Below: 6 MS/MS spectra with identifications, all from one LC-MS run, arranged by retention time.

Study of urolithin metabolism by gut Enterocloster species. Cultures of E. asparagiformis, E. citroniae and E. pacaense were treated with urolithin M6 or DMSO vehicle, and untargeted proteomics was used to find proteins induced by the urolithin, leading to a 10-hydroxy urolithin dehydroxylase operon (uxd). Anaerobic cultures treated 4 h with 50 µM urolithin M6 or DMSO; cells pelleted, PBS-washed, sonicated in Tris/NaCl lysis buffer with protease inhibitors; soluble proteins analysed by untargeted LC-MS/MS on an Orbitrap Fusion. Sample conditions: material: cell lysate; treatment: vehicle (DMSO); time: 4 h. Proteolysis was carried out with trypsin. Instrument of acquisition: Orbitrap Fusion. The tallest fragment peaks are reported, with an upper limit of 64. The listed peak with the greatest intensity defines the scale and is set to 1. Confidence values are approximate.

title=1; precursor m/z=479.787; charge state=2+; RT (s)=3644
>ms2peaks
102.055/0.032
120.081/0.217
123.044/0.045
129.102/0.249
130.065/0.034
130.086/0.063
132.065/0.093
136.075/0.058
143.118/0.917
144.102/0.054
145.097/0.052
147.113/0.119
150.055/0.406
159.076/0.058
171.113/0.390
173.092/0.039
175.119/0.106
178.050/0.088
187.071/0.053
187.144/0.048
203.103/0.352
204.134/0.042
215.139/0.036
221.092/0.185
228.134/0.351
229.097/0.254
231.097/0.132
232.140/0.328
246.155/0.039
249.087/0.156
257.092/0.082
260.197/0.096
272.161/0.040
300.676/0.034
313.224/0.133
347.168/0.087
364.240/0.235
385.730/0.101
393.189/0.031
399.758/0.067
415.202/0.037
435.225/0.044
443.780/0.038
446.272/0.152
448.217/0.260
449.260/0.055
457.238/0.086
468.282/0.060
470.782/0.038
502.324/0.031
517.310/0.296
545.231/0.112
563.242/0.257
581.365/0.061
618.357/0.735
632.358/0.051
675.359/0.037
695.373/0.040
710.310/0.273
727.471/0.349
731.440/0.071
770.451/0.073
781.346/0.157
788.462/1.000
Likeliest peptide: AVGLTATVAR (firm, 99%)
Peak identities: a2 = 143.118; internal TA-CO = 145.097; b2 = 171.113; internal TA = 173.092; y1 = 175.119; internal LT-CO = 187.144; internal LT = 215.139; b3 = 228.134; y2 = 246.155; internal GLT = 272.161; y6-H2O(2+) = 300.676; y8-H2O(2+) = 385.730; y4 = 446.272; p-H2O(2+) = 470.782; y5 = 517.310; y6 = 618.357; y7 = 731.440; y8-H2O = 770.451; y8 = 788.462

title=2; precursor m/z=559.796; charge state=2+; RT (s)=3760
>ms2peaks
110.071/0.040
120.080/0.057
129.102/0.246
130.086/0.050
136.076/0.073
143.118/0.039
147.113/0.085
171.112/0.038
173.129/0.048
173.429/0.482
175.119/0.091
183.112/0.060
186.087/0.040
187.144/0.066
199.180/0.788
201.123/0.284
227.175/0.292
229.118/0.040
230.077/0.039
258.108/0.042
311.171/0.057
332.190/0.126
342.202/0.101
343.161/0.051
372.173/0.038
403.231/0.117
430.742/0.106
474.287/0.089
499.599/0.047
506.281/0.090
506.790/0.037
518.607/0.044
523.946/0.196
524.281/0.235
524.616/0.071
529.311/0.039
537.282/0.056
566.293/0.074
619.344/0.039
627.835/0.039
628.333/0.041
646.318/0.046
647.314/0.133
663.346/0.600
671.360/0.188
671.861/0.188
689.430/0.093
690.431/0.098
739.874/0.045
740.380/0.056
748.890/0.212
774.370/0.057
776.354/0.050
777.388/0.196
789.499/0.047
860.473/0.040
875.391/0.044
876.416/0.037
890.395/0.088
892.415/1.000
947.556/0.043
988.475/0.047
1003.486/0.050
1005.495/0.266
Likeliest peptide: ILDNPYAGQK (firm, 99%)
Peak identities: y1-H2O = 129.102; y1-NH3 = 130.086; immonium Y = 136.076; y1 = 147.113; internal GQ = 186.087; a2 = 199.180; internal LD-CO = 201.123; b2 = 227.175; internal LD = 229.118; internal DN = 230.077; y3 = 332.190; b3 = 342.202; internal LDN = 343.161; y4 = 403.231; y5 = 566.293; y6-NH3 = 646.318; y6 = 663.346; y7 = 777.388; y8-NH3 = 875.391; y8 = 892.415; y9-NH3 = 988.475; y9 = 1005.495

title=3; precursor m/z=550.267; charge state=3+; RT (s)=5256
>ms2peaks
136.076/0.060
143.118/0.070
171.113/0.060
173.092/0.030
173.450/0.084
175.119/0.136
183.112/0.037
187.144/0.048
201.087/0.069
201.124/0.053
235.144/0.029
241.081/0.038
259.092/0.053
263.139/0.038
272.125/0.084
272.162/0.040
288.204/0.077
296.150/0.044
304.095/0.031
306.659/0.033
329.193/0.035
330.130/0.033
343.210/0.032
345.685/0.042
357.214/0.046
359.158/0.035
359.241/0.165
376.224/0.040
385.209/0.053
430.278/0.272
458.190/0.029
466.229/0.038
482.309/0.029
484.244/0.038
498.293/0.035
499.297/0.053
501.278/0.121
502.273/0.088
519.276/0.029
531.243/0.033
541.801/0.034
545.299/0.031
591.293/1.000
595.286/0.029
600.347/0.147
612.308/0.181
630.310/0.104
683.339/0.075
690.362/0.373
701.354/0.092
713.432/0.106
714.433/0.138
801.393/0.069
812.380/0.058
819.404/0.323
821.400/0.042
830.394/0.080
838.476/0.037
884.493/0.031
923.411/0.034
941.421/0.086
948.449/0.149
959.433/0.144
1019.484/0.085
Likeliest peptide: VATTEQAEEVC[+58.0055]AAIR (good, 90%)
Peak identities: a2 = 143.118; b2 = 171.113; internal AT = 173.092; y1 = 175.119; internal AE = 201.087; internal EE-H2O = 241.081; internal EE = 259.092; b3 = 272.162; y2 = 288.204; y5(2+) = 296.150; internal C[+58.0055]AA = 304.095; internal AEE = 330.130; y6(2+) = 345.685; internal TEQ = 359.158; y3 = 359.241; y4 = 430.278; internal EQAE = 458.190; b5-H2O = 484.244; y5 = 591.293; b6 = 630.310; b7-H2O = 683.339; y6 = 690.362; b7 = 701.354; y7-H2O = 801.393; b8-H2O = 812.380; y7 = 819.404; b8 = 830.394; b9-H2O = 941.421; y8 = 948.449; b9 = 959.433; y9 = 1019.484

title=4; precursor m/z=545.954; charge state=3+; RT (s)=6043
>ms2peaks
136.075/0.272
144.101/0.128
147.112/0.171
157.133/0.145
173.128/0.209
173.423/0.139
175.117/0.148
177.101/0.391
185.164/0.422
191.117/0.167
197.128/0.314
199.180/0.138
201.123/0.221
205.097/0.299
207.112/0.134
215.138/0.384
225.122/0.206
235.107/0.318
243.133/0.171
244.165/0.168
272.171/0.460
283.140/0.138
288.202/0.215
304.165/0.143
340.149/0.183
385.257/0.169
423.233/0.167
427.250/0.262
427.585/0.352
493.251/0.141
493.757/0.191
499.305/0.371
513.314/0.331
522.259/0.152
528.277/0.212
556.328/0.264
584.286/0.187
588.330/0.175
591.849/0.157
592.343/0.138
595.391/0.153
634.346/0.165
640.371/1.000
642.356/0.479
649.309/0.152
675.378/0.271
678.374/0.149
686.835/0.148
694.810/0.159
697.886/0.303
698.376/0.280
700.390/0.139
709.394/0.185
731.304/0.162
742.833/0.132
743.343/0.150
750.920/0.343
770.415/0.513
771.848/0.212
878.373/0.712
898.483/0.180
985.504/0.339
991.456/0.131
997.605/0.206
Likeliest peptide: GFVYALSQQEQLPR (firm, 99%)
Peak identities: immonium Y = 136.075; y1 = 175.117; a2 = 177.101; b2 = 205.097; y2 = 272.171; b3 = 304.165; y3 = 385.257; y8(2+) = 493.251; y4 = 513.314; y5 = 642.356; y6 = 770.415; y7 = 898.483; y8 = 985.504

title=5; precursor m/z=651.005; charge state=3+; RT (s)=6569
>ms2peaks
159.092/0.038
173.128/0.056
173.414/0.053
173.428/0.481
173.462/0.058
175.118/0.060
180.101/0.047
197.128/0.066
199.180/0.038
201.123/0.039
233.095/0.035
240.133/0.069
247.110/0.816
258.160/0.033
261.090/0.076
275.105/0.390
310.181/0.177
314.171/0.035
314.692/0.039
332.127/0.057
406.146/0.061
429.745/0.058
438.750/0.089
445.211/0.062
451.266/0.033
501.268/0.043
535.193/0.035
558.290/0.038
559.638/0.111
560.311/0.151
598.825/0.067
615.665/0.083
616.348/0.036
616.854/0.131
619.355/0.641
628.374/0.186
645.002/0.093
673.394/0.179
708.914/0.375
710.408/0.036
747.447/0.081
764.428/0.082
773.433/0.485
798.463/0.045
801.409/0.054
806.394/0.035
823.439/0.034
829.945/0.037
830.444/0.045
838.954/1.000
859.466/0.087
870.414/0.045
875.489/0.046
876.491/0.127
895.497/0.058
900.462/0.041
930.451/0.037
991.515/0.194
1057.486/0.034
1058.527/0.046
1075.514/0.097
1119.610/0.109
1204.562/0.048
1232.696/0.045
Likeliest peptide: C[+58.0055]LMEALLKDEKPAYIR (good, 90%)
Peak identities: y1 = 175.118; internal ME-CO = 233.095; a2 = 247.110; internal ME = 261.090; b2 = 275.105; y5(2+) = 310.181; internal EAL = 314.171; internal MEA = 332.127; b3 = 406.146; y7-H2O(2+) = 429.745; y7(2+) = 438.750; internal LMEA = 445.211; y3 = 451.266; internal KDEK = 501.268; b4 = 535.193; y14(3+) = 559.638; y9(2+) = 560.311; y10(2+) = 616.854; y5 = 619.355; p-H2O(3+) = 645.002; y11(2+) = 673.394; y12(2+) = 708.914; y6 = 747.447; y13-H2O(2+) = 764.428; y13(2+) = 773.433; y14-H2O(2+) = 829.945; y14-NH3(2+) = 830.444; y14(2+) = 838.954; y7-NH3 = 859.466; y7 = 876.491; y15(2+) = 895.497; y8 = 991.515; b9 = 1075.514; y9 = 1119.610; b10 = 1204.562; y10 = 1232.696

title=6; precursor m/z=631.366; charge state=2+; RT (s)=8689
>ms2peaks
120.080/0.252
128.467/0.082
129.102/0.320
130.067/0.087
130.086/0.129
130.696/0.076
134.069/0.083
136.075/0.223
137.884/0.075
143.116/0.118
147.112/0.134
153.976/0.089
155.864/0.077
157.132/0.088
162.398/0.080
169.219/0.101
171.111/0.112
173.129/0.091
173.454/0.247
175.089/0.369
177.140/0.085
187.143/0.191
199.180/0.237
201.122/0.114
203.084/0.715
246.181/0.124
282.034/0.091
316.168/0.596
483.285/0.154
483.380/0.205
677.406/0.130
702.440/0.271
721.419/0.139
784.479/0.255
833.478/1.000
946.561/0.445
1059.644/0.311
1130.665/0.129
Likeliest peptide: MALIMTLLEVK (firm, 99%)
Peak identities: y1-H2O = 129.102; y1-NH3 = 130.086; y1 = 147.112; a2 = 175.089; b2 = 203.084; y2 = 246.181; b3 = 316.168; y6 = 702.440; y7 = 833.478; y8 = 946.561; y9 = 1059.644